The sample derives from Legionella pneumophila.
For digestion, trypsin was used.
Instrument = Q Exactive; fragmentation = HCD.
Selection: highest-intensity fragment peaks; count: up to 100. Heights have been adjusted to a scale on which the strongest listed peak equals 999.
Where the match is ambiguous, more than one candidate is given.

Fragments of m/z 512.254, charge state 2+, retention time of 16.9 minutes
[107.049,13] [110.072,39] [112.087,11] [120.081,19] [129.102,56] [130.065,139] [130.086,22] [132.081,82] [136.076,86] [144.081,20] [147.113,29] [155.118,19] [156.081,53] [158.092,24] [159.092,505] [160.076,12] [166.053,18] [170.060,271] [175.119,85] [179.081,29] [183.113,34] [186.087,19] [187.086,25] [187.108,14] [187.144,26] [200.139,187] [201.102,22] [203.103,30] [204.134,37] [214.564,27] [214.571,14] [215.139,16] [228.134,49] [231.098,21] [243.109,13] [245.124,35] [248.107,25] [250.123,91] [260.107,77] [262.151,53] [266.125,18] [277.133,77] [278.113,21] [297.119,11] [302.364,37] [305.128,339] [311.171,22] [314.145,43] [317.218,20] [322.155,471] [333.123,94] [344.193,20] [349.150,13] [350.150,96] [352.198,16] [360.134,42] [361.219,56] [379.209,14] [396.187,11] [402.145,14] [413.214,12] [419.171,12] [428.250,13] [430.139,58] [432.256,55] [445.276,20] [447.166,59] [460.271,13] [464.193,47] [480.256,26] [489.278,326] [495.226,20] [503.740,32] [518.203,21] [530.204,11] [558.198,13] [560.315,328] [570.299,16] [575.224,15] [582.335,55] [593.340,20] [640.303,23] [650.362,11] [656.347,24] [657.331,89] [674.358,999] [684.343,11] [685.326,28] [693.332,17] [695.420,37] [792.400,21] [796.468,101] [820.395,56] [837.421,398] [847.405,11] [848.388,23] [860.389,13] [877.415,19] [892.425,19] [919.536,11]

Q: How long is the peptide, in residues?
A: 9 residues long.

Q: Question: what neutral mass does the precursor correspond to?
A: Applying (m/z − 1.00728) × 2 yields 1022.493 Da.

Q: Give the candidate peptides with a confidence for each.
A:
1) WYNAGAVSR | confident, 99%

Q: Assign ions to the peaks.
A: y1 = 175.12, y2 = 262.15, y3 = 361.22, y4 = 432.26, y5 = 489.28, y6 = 560.32, y7 = 674.36, y8 = 837.42, b2 = 350.15, b3 = 464.19, y1-NH3 = 158.09, y2-NH3 = 245.12, y3-NH3 = 344.19, y7-H2O = 656.35, y7-NH3 = 657.33, y8-NH3 = 820.40, b3-NH3 = 447.17, b4-NH3 = 518.20, b5-NH3 = 575.22, a2 = 322.16, p-NH3 2+ = 503.74, internal NA = 186.09, internal VS = 187.11, internal GAV = 228.13, internal NAG = 243.11, internal YN = 278.11, internal NAGA = 314.15, internal YNA = 349.15, imm(R-NH3) = 112.09, imm(Y) = 136.08, imm(W) = 159.09

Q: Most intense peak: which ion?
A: Identity of m/z 674.358: y7 - the last 7 residues (NAGAVSR), charge 1+.

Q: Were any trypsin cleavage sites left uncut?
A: Zero missed sites.